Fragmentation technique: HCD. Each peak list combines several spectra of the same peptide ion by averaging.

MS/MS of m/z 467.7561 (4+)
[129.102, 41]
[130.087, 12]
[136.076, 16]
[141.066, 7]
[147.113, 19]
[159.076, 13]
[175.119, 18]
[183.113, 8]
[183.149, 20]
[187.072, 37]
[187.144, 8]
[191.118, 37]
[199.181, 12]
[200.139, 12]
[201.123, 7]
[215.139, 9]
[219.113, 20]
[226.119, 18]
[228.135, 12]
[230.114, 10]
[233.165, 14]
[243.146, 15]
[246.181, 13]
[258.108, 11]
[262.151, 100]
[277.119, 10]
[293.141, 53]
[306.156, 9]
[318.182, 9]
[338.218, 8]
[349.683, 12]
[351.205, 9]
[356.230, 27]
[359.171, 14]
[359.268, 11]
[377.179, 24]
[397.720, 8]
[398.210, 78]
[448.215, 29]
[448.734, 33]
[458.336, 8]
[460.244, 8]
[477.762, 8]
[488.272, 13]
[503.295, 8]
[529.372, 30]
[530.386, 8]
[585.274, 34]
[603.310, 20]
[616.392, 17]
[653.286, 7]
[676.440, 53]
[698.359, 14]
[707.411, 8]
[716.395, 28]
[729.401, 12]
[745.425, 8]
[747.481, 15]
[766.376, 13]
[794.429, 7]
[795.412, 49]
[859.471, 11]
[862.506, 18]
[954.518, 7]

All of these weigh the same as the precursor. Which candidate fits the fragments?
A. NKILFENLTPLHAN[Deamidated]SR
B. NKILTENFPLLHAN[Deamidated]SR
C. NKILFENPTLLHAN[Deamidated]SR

A (NKILFENLTPLHAN[Deamidated]SR). Looking at matched b and y ions, we get 15 for A, 10 for B and 13 for C.

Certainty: confident, 99%
Peak identities:
- internal AN[Deamidated]-CO, 159.08
- y1+, 175.12
- internal AN[Deamidated], 187.07
- internal LT-CO, 187.14
- internal NL-CO, 200.14
- internal LT, 215.14
- b2-NH3+, 226.12
- internal NL, 228.14
- b2+, 243.15
- y2+, 262.15
- internal FE, 277.12
- y5++, 293.14
- b3-H2O+, 338.22
- y6++, 349.68
- b3+, 356.23
- y3-H2O+, 359.17
- y3+, 377.18
- y7++, 398.21
- y4+, 448.22
- y8++, 448.73
- internal ILFE, 503.30
- y5+, 585.27
- y6+, 698.36
- b6+, 745.43
- y7+, 795.41
- b7+, 859.47